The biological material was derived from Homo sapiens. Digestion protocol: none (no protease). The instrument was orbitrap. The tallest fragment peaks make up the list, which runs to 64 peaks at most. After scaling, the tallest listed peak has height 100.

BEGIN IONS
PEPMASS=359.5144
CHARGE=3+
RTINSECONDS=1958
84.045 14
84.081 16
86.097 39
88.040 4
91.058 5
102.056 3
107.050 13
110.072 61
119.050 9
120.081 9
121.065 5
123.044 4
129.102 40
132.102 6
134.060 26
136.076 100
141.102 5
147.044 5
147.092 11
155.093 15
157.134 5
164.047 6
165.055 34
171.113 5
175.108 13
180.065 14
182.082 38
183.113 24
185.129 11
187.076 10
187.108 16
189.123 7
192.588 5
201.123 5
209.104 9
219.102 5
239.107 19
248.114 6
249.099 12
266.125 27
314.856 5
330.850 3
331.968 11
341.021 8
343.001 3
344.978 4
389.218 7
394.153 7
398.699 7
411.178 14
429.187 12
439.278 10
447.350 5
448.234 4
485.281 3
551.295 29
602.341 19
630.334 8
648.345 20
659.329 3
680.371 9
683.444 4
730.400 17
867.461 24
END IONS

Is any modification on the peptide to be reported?
No.

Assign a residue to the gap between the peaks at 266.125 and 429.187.
Gap: 163.062 | Match: tyrosine (Y) | Residue mass: 163.063

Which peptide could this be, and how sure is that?
HQYPGRGVY
Match confidence: 99%

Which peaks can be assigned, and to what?
* 84.05 = imm Q-NH3
* 110.07 = imm H
* 136.08 = imm Y
* 182.08 = y1
* 248.11 = b2-H2O
* 249.10 = b2-NH3
* 266.13 = b2
* 398.70 = b7++
* 411.18 = b3-H2O
* 429.19 = b3
* 448.23 = b8++
* 551.30 = y5
* 648.35 = y6

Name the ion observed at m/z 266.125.
The peak at m/z 266.125 belongs to b2, i.e. the first 2 residues (HQ), charge 1+.

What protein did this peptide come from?
Golgi resident protein GCP60 (ACBD3, Q9H3P7), residues 496 to 504.

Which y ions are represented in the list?
y1, y5 and y6.